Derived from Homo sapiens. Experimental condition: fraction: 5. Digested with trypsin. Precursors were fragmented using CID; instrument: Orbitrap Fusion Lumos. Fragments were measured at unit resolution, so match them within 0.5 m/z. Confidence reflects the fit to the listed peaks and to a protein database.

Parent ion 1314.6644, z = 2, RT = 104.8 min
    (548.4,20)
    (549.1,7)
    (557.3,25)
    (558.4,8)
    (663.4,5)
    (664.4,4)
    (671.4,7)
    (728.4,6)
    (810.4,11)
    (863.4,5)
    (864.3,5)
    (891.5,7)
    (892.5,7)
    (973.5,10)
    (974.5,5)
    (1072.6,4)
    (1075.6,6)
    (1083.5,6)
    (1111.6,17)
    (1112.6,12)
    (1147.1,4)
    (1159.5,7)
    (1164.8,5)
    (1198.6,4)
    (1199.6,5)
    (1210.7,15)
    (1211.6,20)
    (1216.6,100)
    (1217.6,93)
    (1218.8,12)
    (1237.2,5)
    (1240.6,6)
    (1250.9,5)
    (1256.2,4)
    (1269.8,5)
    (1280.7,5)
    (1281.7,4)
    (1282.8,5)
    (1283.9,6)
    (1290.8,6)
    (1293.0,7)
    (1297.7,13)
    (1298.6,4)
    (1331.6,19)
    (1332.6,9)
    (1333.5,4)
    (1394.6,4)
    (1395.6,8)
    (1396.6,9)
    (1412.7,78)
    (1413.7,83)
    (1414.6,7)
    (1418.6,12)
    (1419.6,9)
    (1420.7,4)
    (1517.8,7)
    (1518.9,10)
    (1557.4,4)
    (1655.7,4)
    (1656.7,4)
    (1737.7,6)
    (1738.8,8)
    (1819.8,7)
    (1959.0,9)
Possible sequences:
1. (tmt)-IVDNGYGYVSN(deam)GSVYFDTAK(tmt), 0.99
Calculated mass: 2627.3161 Da | Bonds covered: 14 of 19 | Source protein: Cysteine--tRNA ligase, cytoplasmic (CARS1, P49589) | Measured neutral mass: 2627.314 Da | Stretches of unproven order: I1-D3, G7-Y8, T18-K20
Ion assignments: 548.4 = y3 | 557.3 = b3 | 558.4 = b3 13C | 663.4 = y4 | 671.4 = b4 | 728.4 = b5 | 810.4 = y5 | 863.4 = a6 | 891.5 = b6 | 973.5 = y6 | 974.5 = y6 13C | 1072.6 = y7 | 1083.5 = a8 | 1111.6 = b8 | 1112.6 = b8 13C | 1159.5 = y8 | 1198.6 = y9-H2O | 1199.6 = y9-NH3 | 1210.7 = b9 | 1216.6 = y9 | 1217.6 = y9 13C | 1280.7 = b10-NH3 | 1281.7 = b10-NH3 13C | 1297.7 = b10 | 1298.6 = b10 13C | 1331.6 = y10 | 1332.6 = y10 13C | 1394.6 = b11-H2O | 1395.6 = b11-NH3 | 1412.7 = b11 | 1413.7 = b11 13C | 1418.6 = y11 | 1419.6 = y11 13C | 1517.8 = y12 | 1655.7 = b14 | 1656.7 = b14 13C | 1737.7 = y14 | 1738.8 = y14 13C